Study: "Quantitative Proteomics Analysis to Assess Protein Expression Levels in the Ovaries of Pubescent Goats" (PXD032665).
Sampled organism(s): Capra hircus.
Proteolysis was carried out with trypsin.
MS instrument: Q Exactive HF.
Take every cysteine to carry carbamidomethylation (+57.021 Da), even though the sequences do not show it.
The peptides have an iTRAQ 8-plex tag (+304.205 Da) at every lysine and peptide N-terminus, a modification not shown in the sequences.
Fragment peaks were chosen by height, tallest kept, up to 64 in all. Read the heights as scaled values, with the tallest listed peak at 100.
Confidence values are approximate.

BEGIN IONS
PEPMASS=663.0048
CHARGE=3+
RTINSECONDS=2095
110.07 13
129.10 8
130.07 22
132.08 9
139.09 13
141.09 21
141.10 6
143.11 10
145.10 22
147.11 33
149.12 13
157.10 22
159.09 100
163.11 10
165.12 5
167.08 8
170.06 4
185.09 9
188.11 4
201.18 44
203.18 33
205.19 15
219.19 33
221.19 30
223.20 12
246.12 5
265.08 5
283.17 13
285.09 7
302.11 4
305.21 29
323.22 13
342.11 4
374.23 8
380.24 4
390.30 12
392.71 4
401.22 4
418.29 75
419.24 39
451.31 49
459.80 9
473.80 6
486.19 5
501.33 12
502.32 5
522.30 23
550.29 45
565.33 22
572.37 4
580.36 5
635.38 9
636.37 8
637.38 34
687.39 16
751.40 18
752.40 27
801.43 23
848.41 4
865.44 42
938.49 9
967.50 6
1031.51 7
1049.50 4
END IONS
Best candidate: IM[Oxidation]ADNPSWDGEK
Confidence: 99%
Modifications: oxidation on M2
Theoretical neutral mass: 1985.9978 Da
Mass error: -2.6 ppm
Intensity explained: 43%
Backbone bonds with an ion: 10 of 11
Neutral mass: 1985.993 Da
Order taken from the database: P6-S7
Identified fragments: immonium W at 159.09, a1 at 390.30, b1 at 418.29, y1 at 451.31, int PSWD at 486.19, b2-CH4SO at 501.33, b2 at 565.33, b3-CH4SO at 572.37, y2 at 580.36, b3 at 636.37, y3 at 637.38, b4-CH4SO at 687.39, b4 at 751.40, y4 at 752.40, b5-CH4SO at 801.43, b5-NH3 at 848.41, b5 at 865.44, y5 at 938.49, b7-H2O at 1031.51, b7 at 1049.50